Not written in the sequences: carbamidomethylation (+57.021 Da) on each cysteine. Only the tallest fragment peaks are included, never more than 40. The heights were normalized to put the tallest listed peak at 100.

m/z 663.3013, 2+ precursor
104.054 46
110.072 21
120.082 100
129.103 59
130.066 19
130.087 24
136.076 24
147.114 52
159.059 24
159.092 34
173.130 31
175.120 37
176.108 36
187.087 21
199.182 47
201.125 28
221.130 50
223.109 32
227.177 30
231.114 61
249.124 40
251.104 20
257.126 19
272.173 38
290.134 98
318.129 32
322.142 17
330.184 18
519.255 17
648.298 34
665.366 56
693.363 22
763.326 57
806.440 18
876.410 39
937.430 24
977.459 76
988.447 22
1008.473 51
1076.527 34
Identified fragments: y_1 +K = 147.114 | y_8 = 937.430 | y_9 +A = 1008.473 | b_2 +MW = 318.129 | y_1-H2O = 129.103 | y_1-NH3 = 130.087 | a_2 = 290.134 | M immonium = 104.054 | W immonium = 159.092
Best match: MWASSCLVEDK (90%)
Formula: C56H88N14O19S2
Mass error: +6.7 ppm
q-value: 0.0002
Protein's organism: Candida albicans
Residues the ladder does not order: M1-W2, S4-D10
Likely interfering peptide: FTVTLDETNER/2 at m/z 662.82, with y_1 = 175.120 | b_2 = 249.124 | y_4 = 519.255 | y_5 = 648.298 | y_6 = 763.326 | y_7 = 876.410 | y_8 = 977.459 | y_9 = 1076.527

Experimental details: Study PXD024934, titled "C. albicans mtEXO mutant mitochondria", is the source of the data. Organism of origin: Candida albicans. Isolated mitochondria; filter-aided sample preparation with trypsin digestion on 30 kDa spin filters; LC-MS/MS on an LTQ Orbitrap Elite. The sample: material: isolated mitochondria; extract: FASP trypsin digest. Cleaved with trypsin. Data were collected with HCD fragmentation on LTQ Orbitrap Elite.